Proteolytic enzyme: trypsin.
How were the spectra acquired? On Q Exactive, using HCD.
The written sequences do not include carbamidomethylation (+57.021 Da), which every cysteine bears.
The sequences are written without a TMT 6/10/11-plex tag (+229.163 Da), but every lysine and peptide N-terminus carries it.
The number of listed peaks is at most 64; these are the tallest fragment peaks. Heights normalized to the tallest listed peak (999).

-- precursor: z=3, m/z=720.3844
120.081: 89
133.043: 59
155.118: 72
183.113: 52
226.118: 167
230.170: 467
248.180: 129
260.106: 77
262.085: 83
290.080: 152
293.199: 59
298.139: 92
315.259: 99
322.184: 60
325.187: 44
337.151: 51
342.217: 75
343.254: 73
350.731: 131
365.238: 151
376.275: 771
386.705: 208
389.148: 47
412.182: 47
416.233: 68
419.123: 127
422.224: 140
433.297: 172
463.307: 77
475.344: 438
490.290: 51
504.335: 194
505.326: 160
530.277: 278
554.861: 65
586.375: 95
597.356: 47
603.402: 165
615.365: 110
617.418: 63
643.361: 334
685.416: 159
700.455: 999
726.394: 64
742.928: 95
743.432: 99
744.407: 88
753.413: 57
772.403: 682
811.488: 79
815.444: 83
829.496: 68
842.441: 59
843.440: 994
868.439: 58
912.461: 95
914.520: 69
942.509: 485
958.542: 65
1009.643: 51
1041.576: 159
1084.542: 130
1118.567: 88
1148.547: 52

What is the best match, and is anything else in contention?
1. GENLEAVVCEEPQVK | 0.99

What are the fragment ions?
{"133.043": "immonium C(cam)", "226.118": "int(PQ)", "230.170": "tag ion", "260.106": "int(VC)", "262.085": "int(CE-CO)", "290.080": "int(CE)", "325.187": "int(PQV)", "342.217": "y4-NH3++", "350.731": "y4++", "376.275": "y1", "389.148": "int(VCE)", "416.233": "b2", "419.123": "int(CEE)", "475.344": "y2", "530.277": "b3", "586.375": "y3-NH3", "603.402": "y3", "615.365": "a4", "643.361": "b4", "700.455": "y4", "744.407": "a5", "772.403": "b5", "811.488": "y5-H2O", "815.444": "y12++", "829.496": "y5", "843.440": "b6", "942.509": "b7", "958.542": "y6", "1041.576": "b8", "1118.567": "y7"}

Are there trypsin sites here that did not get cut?
Zero.

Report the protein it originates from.
CD99 antigen-like protein 2 (CD99L2, Q8TCZ2), residues 228 to 242.

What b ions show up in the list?
b2, b3, b4, b5, b6, b7 and b8.